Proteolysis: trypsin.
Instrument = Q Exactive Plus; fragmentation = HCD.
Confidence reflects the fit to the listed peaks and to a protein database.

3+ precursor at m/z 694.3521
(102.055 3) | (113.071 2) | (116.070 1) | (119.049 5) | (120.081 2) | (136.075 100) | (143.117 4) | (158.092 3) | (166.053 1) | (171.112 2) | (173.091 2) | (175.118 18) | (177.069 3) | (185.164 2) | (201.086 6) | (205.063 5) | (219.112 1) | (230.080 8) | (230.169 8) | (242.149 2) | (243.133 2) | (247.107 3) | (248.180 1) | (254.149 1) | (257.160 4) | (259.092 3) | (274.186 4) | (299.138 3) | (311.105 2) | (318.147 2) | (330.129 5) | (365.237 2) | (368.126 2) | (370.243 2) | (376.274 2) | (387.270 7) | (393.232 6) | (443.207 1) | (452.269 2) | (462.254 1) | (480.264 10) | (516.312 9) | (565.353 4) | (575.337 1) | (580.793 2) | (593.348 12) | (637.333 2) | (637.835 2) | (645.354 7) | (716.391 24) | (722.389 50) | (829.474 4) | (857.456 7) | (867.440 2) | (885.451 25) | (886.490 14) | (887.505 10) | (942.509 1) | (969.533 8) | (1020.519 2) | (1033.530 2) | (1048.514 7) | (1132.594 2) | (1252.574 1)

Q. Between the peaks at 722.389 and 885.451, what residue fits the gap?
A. They sit 163.062 apart, and that matches tyrosine (Y) (residue mass 163.063).

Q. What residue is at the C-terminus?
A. It is arginine (R).

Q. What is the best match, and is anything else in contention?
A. {"(tmt)-YSLEYYM(ox)GLAEELVR": "99%"}

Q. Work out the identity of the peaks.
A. 102.055 = imm(E), 136.075 = imm(Y), 143.117 = int GL-CO, 158.092 = y1-NH3, 171.112 = int GL, 173.091 = int AE-CO, 175.118 = y1, 177.069 = int M(ox)G-CO, 201.086 = int AE, 205.063 = int M(ox)G, 230.169 = intact tag, 242.149 = int GLA, 243.133 = int LE, 257.160 = y2-NH3, 259.092 = int EE, 274.186 = y2, 311.105 = int YM(ox), 318.147 = int M(ox)GL, 330.129 = int AEE, 365.237 = a1, 368.126 = int YM(ox)G, 370.243 = y3-NH3, 387.270 = y3, 393.232 = b1, 452.269 = a2, 462.254 = b2-H2O, 480.264 = b2, 516.312 = y4, 565.353 = a3, 575.337 = b3-H2O, 593.348 = b3, 645.354 = y5, 716.391 = y6, 722.389 = b4, 829.474 = y7, 857.456 = a5, 867.440 = b5-H2O, 885.451 = b5, 886.490 = y8, 969.533 = y9-CH4SO, 1020.519 = a6, 1033.530 = y9, 1048.514 = b6, 1132.594 = y10-CH4SO, 1252.574 = b8

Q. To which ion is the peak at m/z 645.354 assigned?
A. m/z 645.354, ion y5, the last 5 residues (EELVR), charge 1+.